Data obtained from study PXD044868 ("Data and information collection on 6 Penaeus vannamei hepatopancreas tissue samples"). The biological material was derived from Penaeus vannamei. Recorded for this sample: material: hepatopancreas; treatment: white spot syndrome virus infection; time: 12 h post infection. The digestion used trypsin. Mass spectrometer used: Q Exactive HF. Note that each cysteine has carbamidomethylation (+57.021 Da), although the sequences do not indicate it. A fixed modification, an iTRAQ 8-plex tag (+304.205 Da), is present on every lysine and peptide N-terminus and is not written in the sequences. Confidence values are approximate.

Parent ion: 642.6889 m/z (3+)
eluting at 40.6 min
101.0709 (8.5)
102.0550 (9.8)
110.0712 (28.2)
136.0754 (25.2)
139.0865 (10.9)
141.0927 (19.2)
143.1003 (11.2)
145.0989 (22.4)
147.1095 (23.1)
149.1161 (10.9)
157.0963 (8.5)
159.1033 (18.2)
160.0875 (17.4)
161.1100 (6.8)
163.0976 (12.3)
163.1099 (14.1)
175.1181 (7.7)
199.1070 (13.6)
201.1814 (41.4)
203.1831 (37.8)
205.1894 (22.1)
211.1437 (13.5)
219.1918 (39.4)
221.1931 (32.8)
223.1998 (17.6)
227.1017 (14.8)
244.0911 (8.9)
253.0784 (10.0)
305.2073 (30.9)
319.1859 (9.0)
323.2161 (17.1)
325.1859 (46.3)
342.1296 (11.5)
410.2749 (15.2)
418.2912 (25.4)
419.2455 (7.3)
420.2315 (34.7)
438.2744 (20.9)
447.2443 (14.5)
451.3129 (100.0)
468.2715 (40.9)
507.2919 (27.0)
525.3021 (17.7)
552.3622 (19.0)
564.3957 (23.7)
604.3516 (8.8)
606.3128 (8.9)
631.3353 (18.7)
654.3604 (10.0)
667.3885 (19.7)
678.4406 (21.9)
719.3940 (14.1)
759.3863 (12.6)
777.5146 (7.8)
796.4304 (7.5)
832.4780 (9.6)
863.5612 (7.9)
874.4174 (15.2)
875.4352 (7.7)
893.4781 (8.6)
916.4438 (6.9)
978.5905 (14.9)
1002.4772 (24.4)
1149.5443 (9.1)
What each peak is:
- 101.0709: Q immonium
- 136.0754: Y immonium
- 451.3129: y1
- 468.2715: b1
- 564.3957: y2
- 631.3353: b2
- 678.4406: y3
- 759.3863: b3
- 777.5146: y4
- 874.4174: b4
- 1002.4772: b5
- 1149.5443: b6
Ranking:
- YYQDQFVNIK	very strong
Mods: only the fixed ones | Formula: C76[13C]14H136N20[15N]2O24 | Theoretical neutral mass: 1925.0508 Da | Intensity explained: 26% | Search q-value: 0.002 | Protein: Protein mesh (C7M84_003489, A0A423TMW9) | Residues: 882-891 | Taxon: Penaeus vannamei | Measured neutral mass: 1925.045 Da